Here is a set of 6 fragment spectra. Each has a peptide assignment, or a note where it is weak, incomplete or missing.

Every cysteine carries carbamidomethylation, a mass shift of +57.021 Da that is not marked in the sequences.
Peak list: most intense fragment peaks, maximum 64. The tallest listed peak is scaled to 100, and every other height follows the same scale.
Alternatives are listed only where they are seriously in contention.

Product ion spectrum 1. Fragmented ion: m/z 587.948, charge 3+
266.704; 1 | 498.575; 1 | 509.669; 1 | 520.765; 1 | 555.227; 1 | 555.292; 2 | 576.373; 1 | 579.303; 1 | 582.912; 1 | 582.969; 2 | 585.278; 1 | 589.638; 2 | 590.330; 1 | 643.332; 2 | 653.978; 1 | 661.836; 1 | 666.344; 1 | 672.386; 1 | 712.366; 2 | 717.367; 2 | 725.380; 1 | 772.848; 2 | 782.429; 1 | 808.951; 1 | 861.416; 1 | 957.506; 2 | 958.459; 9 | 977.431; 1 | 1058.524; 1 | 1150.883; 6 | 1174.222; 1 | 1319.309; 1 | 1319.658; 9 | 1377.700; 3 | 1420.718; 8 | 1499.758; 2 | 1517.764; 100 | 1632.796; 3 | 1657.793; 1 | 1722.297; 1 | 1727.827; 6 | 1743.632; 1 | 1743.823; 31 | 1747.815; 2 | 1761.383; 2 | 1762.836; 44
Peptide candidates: none found

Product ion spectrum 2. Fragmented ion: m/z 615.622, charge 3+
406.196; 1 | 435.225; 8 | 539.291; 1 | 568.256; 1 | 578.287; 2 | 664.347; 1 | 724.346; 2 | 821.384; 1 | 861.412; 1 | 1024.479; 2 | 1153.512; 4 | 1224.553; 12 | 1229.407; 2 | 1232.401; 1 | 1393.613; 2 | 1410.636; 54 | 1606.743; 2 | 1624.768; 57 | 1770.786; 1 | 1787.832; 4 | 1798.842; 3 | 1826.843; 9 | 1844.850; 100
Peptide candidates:
  GYK(hib)WAEYHADIYDK	good
Peaks accounted for: b3 = 435.225; y9-H2O^2+ = 568.256; y6 = 724.346; b6 = 821.384; y7 = 861.412; y8 = 1024.479; y9 = 1153.512; y10 = 1224.553; y11-NH3 = 1393.613; y11 = 1410.636; y12-H2O = 1606.743; y12 = 1624.768; y13 = 1787.832; p = 1844.850

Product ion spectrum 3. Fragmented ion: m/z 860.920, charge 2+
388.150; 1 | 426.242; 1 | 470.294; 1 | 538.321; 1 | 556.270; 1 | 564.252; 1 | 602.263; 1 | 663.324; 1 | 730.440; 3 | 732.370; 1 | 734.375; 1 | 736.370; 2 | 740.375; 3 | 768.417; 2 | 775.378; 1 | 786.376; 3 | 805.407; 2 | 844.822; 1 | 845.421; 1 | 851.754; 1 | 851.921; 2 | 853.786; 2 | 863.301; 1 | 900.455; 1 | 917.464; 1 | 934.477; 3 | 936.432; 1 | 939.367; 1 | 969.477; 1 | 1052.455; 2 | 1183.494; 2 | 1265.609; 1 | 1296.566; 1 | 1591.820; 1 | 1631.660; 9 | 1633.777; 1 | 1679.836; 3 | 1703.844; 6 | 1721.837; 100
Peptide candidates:
  EEQMDGTVTLK(hib)DLR	speculative
  ESDPILGPDGRTHGNR	speculative
The fragments do not clearly separate these candidates.
Peaks accounted for, assuming the first: y5 = 730.440; p-H2O^2+ = 851.921; y13 = 1591.820

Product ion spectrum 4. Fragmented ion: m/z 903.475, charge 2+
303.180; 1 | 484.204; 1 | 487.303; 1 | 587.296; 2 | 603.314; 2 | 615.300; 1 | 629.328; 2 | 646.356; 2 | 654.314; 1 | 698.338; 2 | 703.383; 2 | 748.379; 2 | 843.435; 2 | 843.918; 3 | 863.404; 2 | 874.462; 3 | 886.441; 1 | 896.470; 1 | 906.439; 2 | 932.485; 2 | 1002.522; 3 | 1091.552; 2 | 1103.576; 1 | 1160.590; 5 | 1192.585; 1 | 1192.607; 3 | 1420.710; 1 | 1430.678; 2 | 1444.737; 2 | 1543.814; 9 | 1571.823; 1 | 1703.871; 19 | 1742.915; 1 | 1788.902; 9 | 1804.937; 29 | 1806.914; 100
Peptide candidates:
  VYVGNLGTGAGK(hib)GELER	tentative
Peaks accounted for: y5 = 603.314; b6-NH3 = 629.328; b6 = 646.356; b7 = 703.383; b9-H2O = 843.435; y7 = 874.462; b10 = 932.485; y9 = 1002.522; y10 = 1103.576; y11 = 1160.590; y14 = 1444.737; y15 = 1543.814

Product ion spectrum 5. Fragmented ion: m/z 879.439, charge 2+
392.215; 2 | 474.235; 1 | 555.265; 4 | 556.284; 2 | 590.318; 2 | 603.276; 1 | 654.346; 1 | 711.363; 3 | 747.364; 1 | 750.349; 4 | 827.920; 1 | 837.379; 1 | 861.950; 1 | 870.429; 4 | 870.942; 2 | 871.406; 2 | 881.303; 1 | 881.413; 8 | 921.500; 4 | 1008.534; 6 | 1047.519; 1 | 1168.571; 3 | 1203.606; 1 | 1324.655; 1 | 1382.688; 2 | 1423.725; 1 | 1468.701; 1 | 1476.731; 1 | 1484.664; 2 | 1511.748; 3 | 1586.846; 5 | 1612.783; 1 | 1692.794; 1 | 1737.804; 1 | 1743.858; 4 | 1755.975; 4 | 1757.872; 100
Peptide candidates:
  FVEK(hib)CSPIGVYTSGK	good
Peaks accounted for: y4 = 392.215; b4 = 590.318; int. VEK(hib)C = 603.276; y6 = 654.346; y7 = 711.363; y13-H2O^2+ = 747.364; b5 = 750.349; b6 = 837.379; p-H2O^2+ = 870.429; y9 = 921.500; y10 = 1008.534; b8 = 1047.519; y11 = 1168.571; b10 = 1203.606; y12 = 1382.688; y13 = 1511.748; p = 1757.872

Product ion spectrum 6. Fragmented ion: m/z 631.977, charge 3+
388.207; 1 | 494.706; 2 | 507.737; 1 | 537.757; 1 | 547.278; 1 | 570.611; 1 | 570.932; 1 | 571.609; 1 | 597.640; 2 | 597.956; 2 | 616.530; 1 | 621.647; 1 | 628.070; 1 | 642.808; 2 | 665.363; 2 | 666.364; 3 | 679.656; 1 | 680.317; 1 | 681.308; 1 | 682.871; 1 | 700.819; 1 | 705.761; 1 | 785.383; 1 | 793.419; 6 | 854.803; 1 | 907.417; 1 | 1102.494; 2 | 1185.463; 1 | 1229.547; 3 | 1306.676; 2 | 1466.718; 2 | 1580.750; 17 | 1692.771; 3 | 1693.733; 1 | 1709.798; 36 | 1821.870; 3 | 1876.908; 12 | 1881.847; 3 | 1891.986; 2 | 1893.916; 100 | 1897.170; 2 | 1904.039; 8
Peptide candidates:
  ALENCREDLQEK(hib)FR	fair
Peaks accounted for: y5-H2O^2+ = 388.207; b8^2+ = 494.706; y4 = 665.363; y5 = 793.419; b10 = 1229.547; y9 = 1306.676; y10 = 1466.718; y11 = 1580.750; y12-NH3 = 1692.771; y12 = 1709.798; p = 1893.916

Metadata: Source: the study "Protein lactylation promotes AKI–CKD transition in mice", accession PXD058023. Sample organism: Mus musculus. enzyme=trypsin. Acquisition instrument: timsTOF Pro. Processing: isotope clusters collapsed and converted to charge 1; other peaks left as measured.